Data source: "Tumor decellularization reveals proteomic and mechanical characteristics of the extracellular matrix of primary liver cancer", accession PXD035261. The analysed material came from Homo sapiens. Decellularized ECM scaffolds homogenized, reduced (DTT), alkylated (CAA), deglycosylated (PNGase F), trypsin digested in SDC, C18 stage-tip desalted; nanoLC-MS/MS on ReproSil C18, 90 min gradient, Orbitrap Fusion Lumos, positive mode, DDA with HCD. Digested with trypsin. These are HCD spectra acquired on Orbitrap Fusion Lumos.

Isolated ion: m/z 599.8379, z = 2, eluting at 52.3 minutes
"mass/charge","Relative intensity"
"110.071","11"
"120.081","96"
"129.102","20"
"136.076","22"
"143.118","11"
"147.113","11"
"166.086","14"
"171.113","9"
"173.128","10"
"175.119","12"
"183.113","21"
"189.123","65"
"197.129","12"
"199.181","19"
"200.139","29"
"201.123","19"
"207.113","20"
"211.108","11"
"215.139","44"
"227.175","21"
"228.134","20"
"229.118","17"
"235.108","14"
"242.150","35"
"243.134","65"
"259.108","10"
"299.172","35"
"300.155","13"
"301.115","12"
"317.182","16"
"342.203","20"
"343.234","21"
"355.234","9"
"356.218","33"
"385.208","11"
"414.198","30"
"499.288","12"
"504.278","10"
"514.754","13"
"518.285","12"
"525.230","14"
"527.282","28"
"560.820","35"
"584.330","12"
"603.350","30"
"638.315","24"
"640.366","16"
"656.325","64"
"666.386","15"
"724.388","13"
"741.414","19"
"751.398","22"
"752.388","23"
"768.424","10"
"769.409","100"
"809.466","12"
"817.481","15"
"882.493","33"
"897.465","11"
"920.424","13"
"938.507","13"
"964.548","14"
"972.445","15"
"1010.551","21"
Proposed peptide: LEIGQDLIQVA
Probability: 0.99
PTMs: none | Formula: C53H91N13O18 | Theoretical neutral mass: 1197.6605 Da | Matched intensity: 47% | Bonds covered: 6 of 10 | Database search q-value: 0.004 | From protein: Collagen alpha-3(VI) chain (COL6A3, P12111) | Position in protein: 475-485 | Observed mass: 1197.661 Da | Termini: one end was not made by the enzyme | Stretches of unproven order: L1-E2, G4-D6, V10-A11
Peak labels: y2 (189.123) | y3 (317.182) | b2 (243.134) | b3 (356.218) | b6 (656.325) | b7 (769.409) | b8 (882.493) | b9 (1010.551) | y2-H2O (171.113) | y3-H2O (299.172) | y3-NH3 (300.155) | y6-H2O (640.366) | y7-H2O (768.424) | b6-H2O (638.315) | b7-H2O (751.398) | b7-NH3 (752.388) | a2 (215.139) | a7 (741.414) | internal-GQD (301.115) | internal-DLI (342.203) | internal-LIQ (355.234) | internal-IGQD (414.198)